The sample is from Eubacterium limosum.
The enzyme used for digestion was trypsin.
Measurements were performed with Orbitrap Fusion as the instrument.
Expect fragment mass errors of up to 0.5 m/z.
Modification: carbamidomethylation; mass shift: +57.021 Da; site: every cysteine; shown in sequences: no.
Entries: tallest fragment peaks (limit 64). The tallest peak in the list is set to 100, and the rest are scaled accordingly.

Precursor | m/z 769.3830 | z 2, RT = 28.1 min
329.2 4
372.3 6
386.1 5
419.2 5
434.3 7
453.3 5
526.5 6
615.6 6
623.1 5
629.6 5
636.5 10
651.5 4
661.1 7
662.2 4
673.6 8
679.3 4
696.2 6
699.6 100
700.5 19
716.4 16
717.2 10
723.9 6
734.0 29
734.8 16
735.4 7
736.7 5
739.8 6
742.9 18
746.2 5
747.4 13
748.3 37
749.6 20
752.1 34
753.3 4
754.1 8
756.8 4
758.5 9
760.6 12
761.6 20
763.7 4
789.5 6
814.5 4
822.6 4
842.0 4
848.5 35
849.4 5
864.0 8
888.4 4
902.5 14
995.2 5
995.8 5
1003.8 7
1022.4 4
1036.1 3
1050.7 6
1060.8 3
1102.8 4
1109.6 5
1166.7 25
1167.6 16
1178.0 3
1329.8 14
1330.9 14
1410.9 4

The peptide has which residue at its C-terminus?
Arginine, written R.

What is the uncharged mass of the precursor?
The value is 1536.751 Da, the product of (m/z − 1.00728) and 2.

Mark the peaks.
434.3 -> y3; 636.5 -> y5; 848.5 -> y7; 995.8 -> y8; 1109.6 -> y9; 1166.7 -> y10; 1329.8 -> y11; 734.0 -> y12++; 372.3 -> b3; 789.5 -> b7; 902.5 -> b8; 1003.8 -> b9; 526.5 -> b5-NH3; 760.6 -> p-H2O++; 849.4 -> y7 M+1; 1167.6 -> y10 M+1; 1330.9 -> y11 M+1

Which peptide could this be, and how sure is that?
AHYGNFVLTTVCR, 99%

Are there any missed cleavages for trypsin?
None present.

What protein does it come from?
Amidophosphoribosyltransferase (B2M23_19160, A0AAC9W4N7), residues 87 to 99; it is shared, with other genes numbering 1.

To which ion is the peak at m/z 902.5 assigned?
The signal at m/z 902.5 corresponds to b8, namely the first 8 residues (AHYGNFVL), charge 1+.